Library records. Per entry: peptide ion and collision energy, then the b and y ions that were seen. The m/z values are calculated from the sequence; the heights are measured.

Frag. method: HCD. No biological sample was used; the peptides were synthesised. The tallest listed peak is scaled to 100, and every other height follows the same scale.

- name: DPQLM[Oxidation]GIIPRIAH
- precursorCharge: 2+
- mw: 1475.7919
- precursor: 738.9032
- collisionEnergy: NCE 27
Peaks
(156.077,31%) <y(1)>
(213.087,2%) <b(2)>
(227.114,9%) <y(2)>
(340.198,2%) <y(3)>
(341.146,27%) <b(3)>
(454.230,30%) <b(4)>
(496.299,4%) <y(4)>
(512.292,3%) <y(9)^2>
(568.834,10%) <y(10)^2>
(593.352,84%) <y(5)>
(601.265,21%) <b(5)>
(625.850,2%) <b(11)^2>
(632.863,13%) <y(11)^2>
(658.286,7%) <b(6)>
(661.368,6%) <b(12)^2>
(681.390,100%) <y(12)^2>
(706.436,41%) <y(6)>
(771.371,26%) <b(7)>
(819.520,7%) <y(7)>
(876.541,41%) <y(8)>
(884.455,21%) <b(8)>
(1023.577,41%) <y(9)>
(1136.661,16%) <y(10)>
(1250.693,2%) <b(11)>
(1264.719,2%) <y(11)>
(1321.730,8%) <b(12)>

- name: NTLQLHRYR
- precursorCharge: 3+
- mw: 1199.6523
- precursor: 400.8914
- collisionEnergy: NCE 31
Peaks
(175.119,15%) <y(1)>
(216.098,7%) <b(2)>
(247.645,5%) <y(3)^2>
(316.175,24%) <y(4)^2>
(338.182,10%) <y(2)>
(372.717,41%) <y(5)^2>
(436.746,100%) <y(6)^2>
(493.288,94%) <y(7)^2>
(494.283,12%) <y(3)>
(543.812,35%) <y(8)^2>
(631.342,4%) <y(4)>
(744.426,3%) <y(5)>

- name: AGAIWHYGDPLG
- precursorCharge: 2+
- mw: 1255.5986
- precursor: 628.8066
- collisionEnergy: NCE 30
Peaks
(129.066,12%) <b(2)>
(189.123,9%) <y(2)>
(200.103,22%) <b(3)>
(286.176,43%) <y(3)>
(313.187,6%) <b(4)>
(401.203,2%) <y(4)>
(486.222,16%) <b(9)^2>
(534.749,19%) <b(10)^2>
(591.291,3%) <b(11)^2>
(621.288,5%) <y(6)>
(636.325,14%) <b(6)>
(758.347,8%) <y(7)>
(799.389,10%) <b(7)>
(856.410,5%) <b(8)>
(944.426,18%) <y(8)>
(971.437,100%) <b(9)>
(1057.510,6%) <y(9)>
(1068.490,31%) <b(10)>
(1128.547,2%) <y(10)>
(1185.569,1%) <y(11)>

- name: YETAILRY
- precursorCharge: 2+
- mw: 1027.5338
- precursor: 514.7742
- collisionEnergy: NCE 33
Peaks
(182.081,15%) <y(1)>
(293.113,25%) <b(2)>
(338.182,4%) <y(2)>
(394.161,4%) <b(3)>
(451.266,16%) <y(3)>
(564.350,21%) <y(4)>
(635.388,25%) <y(5)>
(736.435,100%) <y(6)>
(847.467,14%) <b(7)>
(865.478,21%) <y(7)>

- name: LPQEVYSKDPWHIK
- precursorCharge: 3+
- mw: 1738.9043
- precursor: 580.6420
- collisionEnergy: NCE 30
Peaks
(147.113,29%) <y(1)>
(211.144,13%) <b(2)>
(260.197,16%) <y(2)>
(340.698,31%) <y(5)^2>
(397.256,11%) <y(3)>
(398.211,4%) <y(6)^2>
(462.259,4%) <y(7)^2>
(505.775,4%) <y(8)^2>
(530.769,13%) <b(9)^2>
(567.314,7%) <b(5)>
(583.335,4%) <y(4)>
(587.306,11%) <y(9)^2>
(636.840,11%) <y(10)^2>
(680.388,100%) <y(5)>
(701.362,29%) <y(11)^2>
(740.865,22%) <b(12)^2>
(765.391,49%) <y(12)^2>
(795.415,29%) <y(6)>
(797.407,20%) <b(13)^2>
(813.917,78%) <y(13)^2>
(923.510,9%) <y(7)>
(1010.542,11%) <y(8)>
(1173.605,9%) <y(9)>
(1272.674,4%) <y(10)>

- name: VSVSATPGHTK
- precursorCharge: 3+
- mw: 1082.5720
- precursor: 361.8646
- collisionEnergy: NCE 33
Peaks
(147.113,5%) <y(1)>
(187.108,55%) <b(2)>
(193.113,2%) <y(3)^2>
(248.160,13%) <y(2)>
(270.150,22%) <y(5)^2>
(320.674,6%) <y(6)^2>
(356.193,1%) <y(7)^2>
(373.208,3%) <b(4)>
(385.219,19%) <y(3)>
(442.241,19%) <y(4)>
(539.294,100%) <y(5)>
(640.341,16%) <y(6)>
(711.378,7%) <y(7)>
(798.410,28%) <y(8)>

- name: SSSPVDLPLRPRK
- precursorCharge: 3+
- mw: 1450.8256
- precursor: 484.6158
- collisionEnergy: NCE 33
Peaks
(147.113,2%) <y(1)>
(175.071,11%) <b(2)>
(383.756,5%) <y(6)^2>
(400.267,3%) <y(3)>
(440.298,64%) <y(7)^2>
(497.811,47%) <y(8)^2>
(547.346,47%) <y(9)^2>
(595.872,100%) <y(10)^2>
(639.388,47%) <y(11)^2>
(682.904,7%) <y(12)^2>
(766.505,2%) <y(6)>

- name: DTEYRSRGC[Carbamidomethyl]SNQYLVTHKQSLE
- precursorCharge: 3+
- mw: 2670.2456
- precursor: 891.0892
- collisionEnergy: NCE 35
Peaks
(148.060,44%) <y(1)>
(217.082,21%) <b(2)>
(261.145,21%) <y(2)>
(454.715,10%) <b(7)^2>
(604.330,38%) <y(5)>
(663.778,21%) <b(11)^2>
(727.807,45%) <b(12)^2>
(741.389,23%) <y(6)>
(752.321,13%) <b(6)>
(809.339,52%) <b(13)^2>
(865.881,100%) <b(14)^2>
(908.422,21%) <b(7)>
(915.415,59%) <b(15)^2>
(965.939,97%) <b(16)^2>
(1034.469,93%) <b(17)^2>
(1098.516,38%) <b(18)^2>

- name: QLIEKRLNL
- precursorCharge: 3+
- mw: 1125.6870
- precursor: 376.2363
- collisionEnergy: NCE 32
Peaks
(132.102,37%) <y(1)>
(242.150,4%) <b(2)>
(246.145,6%) <y(2)>
(322.216,11%) <y(5)^2>
(386.737,22%) <y(6)^2>
(441.282,6%) <b(7)^2>
(443.279,30%) <y(7)^2>
(498.303,19%) <b(8)^2>
(499.821,4%) <y(8)^2>
(515.330,30%) <y(4)>
(643.425,57%) <y(5)>
(772.468,100%) <y(6)>
(885.552,11%) <y(7)>

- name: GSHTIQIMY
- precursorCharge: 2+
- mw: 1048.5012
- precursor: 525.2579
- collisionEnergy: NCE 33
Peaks
(182.081,97%) <y(1)>
(282.120,8%) <b(3)>
(312.659,7%) <b(6)^2>
(313.122,34%) <y(2)>
(369.201,5%) <b(7)^2>
(383.167,25%) <b(4)>
(496.251,24%) <b(5)>
(624.310,100%) <b(6)>
(737.394,79%) <b(7)>
(868.435,9%) <b(8)>

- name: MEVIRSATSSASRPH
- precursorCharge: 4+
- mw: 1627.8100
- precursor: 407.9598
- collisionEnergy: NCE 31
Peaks
(156.077,74%) <y(1)>
(248.635,9%) <y(4)^2>
(253.130,22%) <y(2)>
(261.090,32%) <b(2)>
(284.154,19%) <y(5)^2>
(315.176,7%) <b(5)^2>
(327.670,35%) <y(6)^2>
(334.165,1%) <y(10)^3>
(360.159,3%) <b(3)>
(371.186,21%) <y(7)^2>
(386.199,4%) <y(11)^3>
(409.231,14%) <y(3)>
(421.709,4%) <y(8)^2>
(423.893,8%) <y(12)^3>
(456.916,21%) <y(13)^3>
(488.250,6%) <b(9)^2>
(496.263,100%) <y(4)>
(499.930,4%) <y(14)^3>
(567.300,92%) <y(5)>
(578.794,12%) <y(11)^2>
(635.337,47%) <y(12)^2>
(654.332,70%) <y(6)>
(684.871,8%) <y(13)^2>
(741.364,42%) <y(7)>
(842.411,5%) <y(8)>

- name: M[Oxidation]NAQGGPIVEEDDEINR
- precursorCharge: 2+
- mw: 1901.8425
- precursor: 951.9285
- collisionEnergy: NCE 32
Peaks
(175.119,12%) <y(1)>
(262.086,93%) <b(2)>
(289.162,18%) <y(2)>
(333.123,90%) <b(3)>
(402.246,17%) <y(3)>
(461.181,17%) <b(4)>
(518.203,8%) <b(5)>
(531.289,39%) <y(4)>
(575.224,5%) <b(6)>
(646.315,40%) <y(5)>
(664.820,7%) <y(11)^2>
(761.342,22%) <y(6)>
(785.361,4%) <b(8)>
(785.871,2%) <y(14)^2>
(884.429,2%) <b(9)>
(890.385,36%) <y(7)>
(1019.428,82%) <y(8)>
(1118.496,70%) <y(9)>
(1231.580,8%) <y(10)>
(1328.633,69%) <y(11)>
(1385.654,45%) <y(12)>
(1442.676,100%) <y(13)>
(1570.734,22%) <y(14)>
(1641.771,12%) <y(15)>

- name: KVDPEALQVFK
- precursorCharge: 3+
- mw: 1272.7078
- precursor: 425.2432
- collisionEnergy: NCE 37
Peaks
(147.113,80%) <y(1)>
(172.102,1%) <b(3)^2>
(197.128,7%) <y(3)^2>
(220.629,1%) <b(4)^2>
(228.171,4%) <b(2)>
(261.158,3%) <y(4)^2>
(294.181,100%) <y(2)>
(343.198,68%) <b(3)>
(393.250,32%) <y(3)>
(440.250,36%) <b(4)>
(521.308,22%) <y(4)>
(569.293,38%) <b(5)>
(634.392,19%) <y(5)>
(640.330,33%) <b(6)>
(705.429,14%) <y(6)>
(753.414,5%) <b(7)>
(881.473,2%) <b(8)>